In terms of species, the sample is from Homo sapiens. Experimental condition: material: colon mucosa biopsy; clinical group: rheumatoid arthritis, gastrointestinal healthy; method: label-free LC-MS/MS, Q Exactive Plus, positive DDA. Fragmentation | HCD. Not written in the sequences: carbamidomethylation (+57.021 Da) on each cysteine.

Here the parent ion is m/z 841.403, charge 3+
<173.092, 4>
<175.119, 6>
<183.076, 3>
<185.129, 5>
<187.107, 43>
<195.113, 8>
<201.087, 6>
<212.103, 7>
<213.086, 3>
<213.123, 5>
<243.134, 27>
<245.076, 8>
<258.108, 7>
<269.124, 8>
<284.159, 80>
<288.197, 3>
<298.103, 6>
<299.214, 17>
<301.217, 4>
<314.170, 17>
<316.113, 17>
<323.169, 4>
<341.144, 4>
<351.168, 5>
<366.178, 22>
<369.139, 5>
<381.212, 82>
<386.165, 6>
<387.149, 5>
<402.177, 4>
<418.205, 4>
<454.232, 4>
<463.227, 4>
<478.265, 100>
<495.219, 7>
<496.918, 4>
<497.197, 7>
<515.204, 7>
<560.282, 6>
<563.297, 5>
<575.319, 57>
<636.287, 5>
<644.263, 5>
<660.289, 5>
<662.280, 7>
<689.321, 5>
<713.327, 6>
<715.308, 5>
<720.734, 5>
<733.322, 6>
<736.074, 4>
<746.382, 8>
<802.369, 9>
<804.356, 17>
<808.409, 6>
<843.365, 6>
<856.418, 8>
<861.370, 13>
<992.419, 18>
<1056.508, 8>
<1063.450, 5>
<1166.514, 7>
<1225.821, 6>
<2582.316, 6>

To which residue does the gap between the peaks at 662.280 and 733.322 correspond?
The gap equals 71.042 and corresponds to alanine (A), which has a residue mass of 71.037.

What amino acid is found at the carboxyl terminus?
Alanine (A).

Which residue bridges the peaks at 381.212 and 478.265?
Observed difference: 97.053. Matching residue: proline (P). Residue mass: 97.053.

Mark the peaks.
EA-CO internal at 173.092, EA-H2O internal at 183.076, AL internal at 185.129, y(2) at 187.107, PP internal at 195.113, EA internal at 201.087, GGP internal at 212.103, LE internal at 243.134, b(2) at 245.076, DAA internal at 258.108, GGGP internal at 269.124, y(3) at 284.159, b(3)-H2O at 298.103, ALE internal at 314.170, b(3) at 316.113, b(4)-H2O at 369.139, y(4) at 381.212, DAAQ internal at 386.165, b(4) at 387.149, AAQF internal at 418.205, y(5) at 478.265, b(5)-H2O at 497.197, b(5) at 515.204, y(6) at 575.319, b(6)-H2O at 644.263, b(6) at 662.280, b(7)-H2O at 715.308, b(7) at 733.322, y(9) at 746.382, b(8) at 804.356, b(9)-H2O at 843.365, b(9) at 861.370, b(10) at 992.419, b(11) at 1063.450

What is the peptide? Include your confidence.
EDAAQFAAGMASALEALEGGGPPPPPA
Reliability: near certain

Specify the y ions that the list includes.
y2, y3, y4, y5, y6 and y9.